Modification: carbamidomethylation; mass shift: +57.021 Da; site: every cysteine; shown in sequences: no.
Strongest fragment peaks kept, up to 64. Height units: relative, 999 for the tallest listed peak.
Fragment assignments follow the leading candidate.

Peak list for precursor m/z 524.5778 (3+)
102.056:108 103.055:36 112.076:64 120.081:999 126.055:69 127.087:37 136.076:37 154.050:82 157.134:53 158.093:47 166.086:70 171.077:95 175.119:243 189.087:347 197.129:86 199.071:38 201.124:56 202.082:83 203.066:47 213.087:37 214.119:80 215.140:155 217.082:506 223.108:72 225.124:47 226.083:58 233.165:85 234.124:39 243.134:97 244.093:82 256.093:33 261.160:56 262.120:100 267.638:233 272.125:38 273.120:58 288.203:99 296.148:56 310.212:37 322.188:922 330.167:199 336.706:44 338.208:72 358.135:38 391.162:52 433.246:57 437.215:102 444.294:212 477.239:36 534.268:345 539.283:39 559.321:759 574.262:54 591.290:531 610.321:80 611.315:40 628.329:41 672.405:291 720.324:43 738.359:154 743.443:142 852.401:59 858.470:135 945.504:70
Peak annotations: 175.119 (y1); 322.188 (y2); 437.215 (y3); 534.268 (y4); 267.638 (y4^2); 591.290 (y5); 296.148 (y5^2); 738.359 (y6); 852.401 (y7); 217.082 (b2); 330.167 (b3); 477.239 (b4); 720.324 (b6); 158.093 (y1-NH3); 199.071 (b2-H2O); 189.087 (a2); 213.087 (internal PD); 215.140 (internal EI-CO); 225.124 (internal EI-H2O); 226.083 (internal NE-H2O); 233.165 (internal IF-CO); 234.124 (internal FN-CO); 243.134 (internal EI); 244.093 (internal NE); 261.160 (internal IF); 262.120 (internal FN); 358.135 (internal NEN); 391.162 (internal FNE); 102.056 (imm(E)); 120.081 (imm(F))
Candidate peptides:
- SEIFNENFGPDFR, 99%
Share of listed intensity explained: 64% | Protein match: Solute carrier family 12 member 2 (SLC12A2, P55011) | Location: 470-482 | Taxon: Homo sapiens | Measured neutral mass: 1570.712 Da | Stretches of unproven order: S1-E2, N5-E6

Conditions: The sample was taken from Homo sapiens. Experimental condition: material: colorectal tissue, microdissected cells (FFPE); clinical group: adenoma. The digestion used trypsin. Fragmentation was carried out by HCD.